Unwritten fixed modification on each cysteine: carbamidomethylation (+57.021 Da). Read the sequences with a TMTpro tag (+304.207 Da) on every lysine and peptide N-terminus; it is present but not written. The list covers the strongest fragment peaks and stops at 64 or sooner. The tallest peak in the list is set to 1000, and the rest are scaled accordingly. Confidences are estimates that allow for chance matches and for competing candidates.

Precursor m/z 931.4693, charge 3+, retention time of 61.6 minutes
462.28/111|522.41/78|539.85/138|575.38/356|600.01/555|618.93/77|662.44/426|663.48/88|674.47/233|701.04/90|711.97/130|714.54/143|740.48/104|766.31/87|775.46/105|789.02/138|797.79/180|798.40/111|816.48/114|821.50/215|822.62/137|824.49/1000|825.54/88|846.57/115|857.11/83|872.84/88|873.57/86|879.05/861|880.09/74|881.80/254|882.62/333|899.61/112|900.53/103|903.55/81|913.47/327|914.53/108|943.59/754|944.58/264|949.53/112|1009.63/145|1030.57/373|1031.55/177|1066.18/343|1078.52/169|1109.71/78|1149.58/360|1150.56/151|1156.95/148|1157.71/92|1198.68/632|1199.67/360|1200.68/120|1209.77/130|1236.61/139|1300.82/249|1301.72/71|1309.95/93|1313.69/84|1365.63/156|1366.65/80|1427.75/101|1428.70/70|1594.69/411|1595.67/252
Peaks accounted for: 943.59 (y9), 1198.68 (y12), 600.01 (y12^2), 662.44 (y6), 1594.69 (b13), 1030.57 (y10), 1149.58 (b8), 1199.67 (y12+i), 575.38 (y5), 1066.18 (b19^2), 913.47 (y19-H2O^2), 944.58 (y9+i), 881.80 (b15^2), 1595.67 (b13+i), 1300.82 (b24-H2O^2), 821.50 (b5), 797.79 (b13^2), 1031.55 (y10+i), 1078.52 (b7), 1365.63 (b10), 1150.56 (b8+i), 1009.63 (b18^2), 714.54 (y15^2), 1236.61 (b9), 789.02 (b13-H2O^2), 1209.77 (b22^2), 711.97 (b11^2), 846.57 (y8 or b14^2), 949.53 (b6), 462.28 (y4), 775.46 (y7), 740.48 (b12^2), 1427.75 (y15), 1309.95 (b24^2), 663.48 (y6+i), 1313.69 (y13), 1366.65 (b10+i), 1109.71 (b20^2), 618.93 (b9^2), 1428.70 (y15+i)
Possible sequences: {"AETSQQEASEGGDPASPALSLSSLR": "99%"}
Modified residues: only the fixed ones
Elemental formula: C109[13C]7H191N31[15N]2O46
Error: +2.3 ppm
Backbone bonds with an ion: 17 of 24
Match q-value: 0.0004
Neutral mass: 2791.386 Da
Order not fixed by the main ion series: A1-Q5, P14-A15, P17-A18, S23-L24

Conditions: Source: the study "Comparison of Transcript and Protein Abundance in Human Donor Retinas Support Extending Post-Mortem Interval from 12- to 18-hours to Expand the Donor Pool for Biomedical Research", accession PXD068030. This one is from Homo sapiens. Recorded for this sample: material: retina (macular punch inferior to fovea); mixed in multiplex: post-mortem interval 12 h and 18 h, 7 donors; fraction: high pH fraction 20% acetonitrile. enzyme=trypsin. The mass spectrometer used was Orbitrap Eclipse, with CID as the fragmentation method. MS2 resolution: low (0.5 m/z tolerance).